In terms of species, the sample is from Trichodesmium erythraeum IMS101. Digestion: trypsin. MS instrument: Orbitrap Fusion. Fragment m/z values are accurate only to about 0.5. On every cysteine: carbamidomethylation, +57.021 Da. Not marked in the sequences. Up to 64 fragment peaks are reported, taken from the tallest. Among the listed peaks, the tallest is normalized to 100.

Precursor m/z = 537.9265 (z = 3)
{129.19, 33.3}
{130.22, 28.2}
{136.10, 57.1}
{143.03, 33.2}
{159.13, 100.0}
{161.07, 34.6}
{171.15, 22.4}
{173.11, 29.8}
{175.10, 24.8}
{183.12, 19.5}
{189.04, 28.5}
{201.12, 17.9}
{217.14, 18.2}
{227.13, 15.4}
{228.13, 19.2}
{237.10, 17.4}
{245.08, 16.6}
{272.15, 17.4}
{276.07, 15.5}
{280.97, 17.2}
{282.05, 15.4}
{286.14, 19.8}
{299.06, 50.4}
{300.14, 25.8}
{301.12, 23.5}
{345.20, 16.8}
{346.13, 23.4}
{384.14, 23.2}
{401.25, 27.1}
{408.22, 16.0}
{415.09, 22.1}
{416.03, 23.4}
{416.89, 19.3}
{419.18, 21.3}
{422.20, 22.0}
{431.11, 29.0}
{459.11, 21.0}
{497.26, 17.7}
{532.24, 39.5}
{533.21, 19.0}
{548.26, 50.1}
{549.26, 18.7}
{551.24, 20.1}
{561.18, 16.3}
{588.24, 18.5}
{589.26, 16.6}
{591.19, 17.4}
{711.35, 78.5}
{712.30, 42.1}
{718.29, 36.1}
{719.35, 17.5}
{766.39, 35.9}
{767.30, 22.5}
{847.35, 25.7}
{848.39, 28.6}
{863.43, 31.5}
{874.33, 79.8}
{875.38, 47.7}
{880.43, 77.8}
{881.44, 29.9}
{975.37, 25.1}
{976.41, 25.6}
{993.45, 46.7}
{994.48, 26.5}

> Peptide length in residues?
It contains 13 residues.

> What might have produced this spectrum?
STDEWLNSQEFKK
Assignment confidence: very high, 99%

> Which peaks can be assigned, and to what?
159.13 [immonium W], 161.07 [a_2], 189.04 [b_2], 276.07 [a_3 or y_4 2+], 286.14 [b_3-H2O], 384.14 [y_6 2+], 422.20 [y_3], 497.26 [y_8 2+], 532.24 [parent-H2O 3+], 551.24 [y_4], 766.39 [y_6], 767.30 [y_6 M+1], 880.43 [y_7], 881.44 [y_7 M+1], 993.45 [y_8], 994.48 [y_8 M+1]

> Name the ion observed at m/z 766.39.
m/z 766.39 is y_6: the last 6 residues (SQEFKK), charge 1+.

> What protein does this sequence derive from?
GmrSD restriction endonucleases N-terminal domain-containing protein (Tery_4676, Q10VT2), residues 330 to 342.